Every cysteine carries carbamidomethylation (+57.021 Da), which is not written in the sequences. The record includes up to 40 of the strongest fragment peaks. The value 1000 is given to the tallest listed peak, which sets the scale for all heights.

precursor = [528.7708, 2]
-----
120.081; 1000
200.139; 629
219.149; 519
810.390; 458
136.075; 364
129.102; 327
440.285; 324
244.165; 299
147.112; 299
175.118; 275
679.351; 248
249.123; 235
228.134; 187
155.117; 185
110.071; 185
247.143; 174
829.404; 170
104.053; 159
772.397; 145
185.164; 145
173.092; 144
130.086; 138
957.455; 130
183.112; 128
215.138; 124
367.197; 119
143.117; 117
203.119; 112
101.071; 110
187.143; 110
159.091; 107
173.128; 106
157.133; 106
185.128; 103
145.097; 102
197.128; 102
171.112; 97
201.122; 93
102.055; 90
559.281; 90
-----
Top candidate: VFMNNYIR [98%]
Chemical formula: C48H73N13O12S
Monoisotopic mass: 1055.5222 Da
Backbone bonds with an ion: 4 of 7
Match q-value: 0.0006
Identified fragments: immonium M = 104.05; immonium F = 120.08; immonium Y = 136.08; y(1) = 175.12; a(2) = 219.15; b(2) = 247.14; y(5) = 679.35; y(6) = 810.39; y(7) = 957.46

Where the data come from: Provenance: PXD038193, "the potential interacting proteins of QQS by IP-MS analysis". Species of origin: Arabidopsis thaliana. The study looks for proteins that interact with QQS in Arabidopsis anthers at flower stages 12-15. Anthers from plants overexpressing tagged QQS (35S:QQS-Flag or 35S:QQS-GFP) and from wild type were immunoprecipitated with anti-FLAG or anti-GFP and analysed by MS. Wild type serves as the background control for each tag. Sample conditions: material: anthers; time: flower stage 12-15; genotype: wild type; extract: anti-FLAG immunoprecipitation. Digestion was done with trypsin. Fragmentation by HCD; spectra measured on LTQ.